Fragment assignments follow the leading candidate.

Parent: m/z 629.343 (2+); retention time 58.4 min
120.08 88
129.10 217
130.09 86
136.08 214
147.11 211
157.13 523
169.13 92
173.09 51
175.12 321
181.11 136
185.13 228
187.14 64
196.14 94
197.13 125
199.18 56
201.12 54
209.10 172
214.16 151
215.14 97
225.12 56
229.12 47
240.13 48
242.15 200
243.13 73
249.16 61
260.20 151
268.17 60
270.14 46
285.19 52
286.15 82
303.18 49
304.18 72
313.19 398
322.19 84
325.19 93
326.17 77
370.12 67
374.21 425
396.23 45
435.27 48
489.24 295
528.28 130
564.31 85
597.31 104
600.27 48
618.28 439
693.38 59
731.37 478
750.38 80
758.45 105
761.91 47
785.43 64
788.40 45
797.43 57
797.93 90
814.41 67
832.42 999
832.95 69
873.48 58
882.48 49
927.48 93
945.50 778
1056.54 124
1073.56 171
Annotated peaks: 175.12 (y1 +R), 303.18 (y2 +Q), 374.21 (y3 +A), 489.24 (y4 +D), 618.28 (y5 +E), 731.37 (y6 +L), 832.42 (y7 +T), 945.50 (y8 +L), 1073.56 (y9 +Q), 185.13 (b2 +AL), 313.19 (b3 +Q), 286.15 (y2-NH3), 600.27 (y5-H2O), 814.41 (y7-H2O), 927.48 (y8-H2O), 1056.54 (y9-NH3), 528.28 (y9-H2O++), 157.13 (a2), 285.19 (a3), 187.14 (int(LT-CO)), 197.13 (int(LT-H2O)), 214.16 (int(LQ-CO)), 215.14 (int(LT)), 225.12 (int(LE-H2O)), 242.15 (int(LQ)), 243.13 (int(LE))
Candidates:
1. ALQLTLEDAQR (99%)
Molecular formula: C53H92N16O19; Theoretical neutral mass: 1256.6725 Da; Share of listed intensity explained: 66%; Species: Homo sapiens; Observed mass: 1256.671 Da

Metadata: The sample is from Homo sapiens. Experimental condition: clinical group: histologically normal; time: fetal; material: liver; extract: basic reversed-phase peptide fractionation; method: basic reversed-phase fractionation, LTQ Orbitrap Elite; fraction: 07. Precursor fragmentation: HCD.